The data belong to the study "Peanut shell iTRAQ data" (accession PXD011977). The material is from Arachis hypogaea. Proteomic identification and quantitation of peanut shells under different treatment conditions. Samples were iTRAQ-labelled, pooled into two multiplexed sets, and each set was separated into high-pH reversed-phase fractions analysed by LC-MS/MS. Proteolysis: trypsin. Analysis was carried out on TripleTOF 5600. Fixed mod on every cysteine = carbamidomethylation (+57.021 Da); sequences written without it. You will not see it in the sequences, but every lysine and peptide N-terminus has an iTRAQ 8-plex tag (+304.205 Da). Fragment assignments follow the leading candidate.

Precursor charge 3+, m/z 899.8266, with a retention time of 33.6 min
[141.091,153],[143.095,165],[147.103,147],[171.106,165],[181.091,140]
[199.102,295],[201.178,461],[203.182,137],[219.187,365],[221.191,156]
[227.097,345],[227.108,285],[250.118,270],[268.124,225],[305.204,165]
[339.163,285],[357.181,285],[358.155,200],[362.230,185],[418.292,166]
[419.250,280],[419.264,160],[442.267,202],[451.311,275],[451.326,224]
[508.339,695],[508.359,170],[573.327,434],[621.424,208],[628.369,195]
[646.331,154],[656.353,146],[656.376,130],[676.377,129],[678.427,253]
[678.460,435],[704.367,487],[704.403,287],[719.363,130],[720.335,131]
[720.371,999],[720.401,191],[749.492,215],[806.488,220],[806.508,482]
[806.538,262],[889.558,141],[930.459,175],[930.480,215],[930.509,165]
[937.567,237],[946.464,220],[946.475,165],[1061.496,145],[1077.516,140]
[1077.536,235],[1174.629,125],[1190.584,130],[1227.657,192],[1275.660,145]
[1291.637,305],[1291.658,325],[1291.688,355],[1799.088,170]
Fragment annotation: 451.33: y1 +K, 508.34: y2 +G, 621.42: y3 +L, 749.49: y5 +AG, 806.51: y6 +G, 362.23: b1 +G, 419.25: b2 +G, 573.33: b4 +PG, 720.37: b5 +M[Oxidation], 946.46: b7 +PE, 1077.52: b8 +M, 1190.58: b9 +L, 1291.64: b10 +T, 357.18: internal-PTSA
Interpretation: GGPGM[Oxidation]PEMLTPTSAIMGAGLGK (confidence 0.65); else GGPGMPEM[Oxidation]LTPTSAIMGAGLGK (confidence 0.35)
The site of the modification is ambiguous.